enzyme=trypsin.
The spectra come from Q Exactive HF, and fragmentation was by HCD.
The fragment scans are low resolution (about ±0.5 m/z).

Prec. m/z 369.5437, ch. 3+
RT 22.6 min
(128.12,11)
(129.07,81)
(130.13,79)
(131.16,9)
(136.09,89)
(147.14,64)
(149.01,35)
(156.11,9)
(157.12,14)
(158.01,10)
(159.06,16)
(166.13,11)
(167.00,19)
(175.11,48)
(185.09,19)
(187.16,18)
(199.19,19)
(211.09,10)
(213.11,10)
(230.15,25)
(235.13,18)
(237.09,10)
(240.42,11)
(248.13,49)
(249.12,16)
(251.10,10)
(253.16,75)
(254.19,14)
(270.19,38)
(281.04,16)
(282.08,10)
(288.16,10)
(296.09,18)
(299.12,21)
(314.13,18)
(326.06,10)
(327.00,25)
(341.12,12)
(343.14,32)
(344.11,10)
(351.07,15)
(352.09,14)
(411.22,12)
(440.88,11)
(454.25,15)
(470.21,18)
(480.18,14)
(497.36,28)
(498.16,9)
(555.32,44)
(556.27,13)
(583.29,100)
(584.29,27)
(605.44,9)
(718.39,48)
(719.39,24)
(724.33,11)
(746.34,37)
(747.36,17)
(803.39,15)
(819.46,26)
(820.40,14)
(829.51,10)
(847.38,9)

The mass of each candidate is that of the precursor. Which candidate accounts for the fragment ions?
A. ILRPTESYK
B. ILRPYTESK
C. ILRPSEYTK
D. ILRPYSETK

Answer: C
Matching b and y ions: 8 for A, 7 for B, 10 for C and 8 for D.

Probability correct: 0.98
Peak identities: 129.07 is y1-H2O, 136.09 is Y immonium, 147.14 is y1, 199.19 is a2, 230.15 is y2-H2O, 248.13 is y2, 314.13 is y5++, 411.22 is y3, 440.88 is y7++, 497.36 is y8++, 724.33 is y6